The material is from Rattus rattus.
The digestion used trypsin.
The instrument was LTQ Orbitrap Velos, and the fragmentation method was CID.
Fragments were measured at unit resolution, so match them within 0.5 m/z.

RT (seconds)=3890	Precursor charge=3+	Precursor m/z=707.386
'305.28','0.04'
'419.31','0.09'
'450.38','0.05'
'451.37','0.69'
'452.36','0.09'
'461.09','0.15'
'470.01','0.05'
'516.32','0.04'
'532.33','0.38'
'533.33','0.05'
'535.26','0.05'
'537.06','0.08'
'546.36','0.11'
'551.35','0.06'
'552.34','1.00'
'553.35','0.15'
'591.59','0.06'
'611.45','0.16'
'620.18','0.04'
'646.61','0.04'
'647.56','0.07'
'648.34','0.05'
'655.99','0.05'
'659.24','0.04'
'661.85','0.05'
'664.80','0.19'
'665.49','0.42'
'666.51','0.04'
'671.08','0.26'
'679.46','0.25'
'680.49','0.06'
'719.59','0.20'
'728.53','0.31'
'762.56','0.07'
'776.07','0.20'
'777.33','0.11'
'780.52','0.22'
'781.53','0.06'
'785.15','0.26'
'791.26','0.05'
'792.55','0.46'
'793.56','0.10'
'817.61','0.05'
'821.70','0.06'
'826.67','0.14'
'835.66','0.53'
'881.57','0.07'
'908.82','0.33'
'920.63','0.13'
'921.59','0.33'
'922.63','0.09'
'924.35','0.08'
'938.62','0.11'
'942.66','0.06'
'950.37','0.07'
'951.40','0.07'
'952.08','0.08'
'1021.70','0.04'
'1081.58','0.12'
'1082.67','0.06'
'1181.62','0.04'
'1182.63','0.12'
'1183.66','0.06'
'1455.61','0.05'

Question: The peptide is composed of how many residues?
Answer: 13 residues in total.

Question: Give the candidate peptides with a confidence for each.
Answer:
1) [iTRAQ8plex]-NIFIEC[Carbamidomethyl]TGTDLTK[iTRAQ8plex]	99%

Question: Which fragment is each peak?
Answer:
mz,ion
419.31,b1
451.37,y1
452.36,y1 isotope
470.01,y6^2+
532.33,b2
533.33,b2 isotope
552.34,y2
553.35,y2 isotope
611.45,b8-H2O^2+
647.56,y3-H2O
655.99,y9-H2O^2+
661.85,b9-H2O^2+
664.80,y9^2+
665.49,y3
666.51,y3 isotope
671.08,b9^2+
679.46,b3
680.49,b3 isotope
719.59,b10-H2O^2+
728.53,b10^2+
762.56,y4-H2O
776.07,b11-H2O^2+
780.52,y4
781.53,y4 isotope
785.15,b11^2+
792.55,b4
793.56,b4 isotope
826.67,b12-H2O^2+
835.66,b12^2+
881.57,y5
921.59,b5
922.63,b5 isotope
938.62,y6
1021.70,y7-H2O
1081.58,b6
1082.67,b6 isotope
1181.62,y8-H2O
1182.63,b7
1183.66,b7 isotope
1455.61,b10

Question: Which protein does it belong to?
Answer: Phenylalanine--tRNA ligase beta subunit (Farsb, Q68FT7, Rattus norvegicus), residues 250 to 262 (shared; other genes: 1).

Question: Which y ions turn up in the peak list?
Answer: y1, y2, y3, y4, y5, y6 and y9.

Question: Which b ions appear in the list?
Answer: b1, b2, b3, b4, b5, b6, b7, b9, b10, b11 and b12.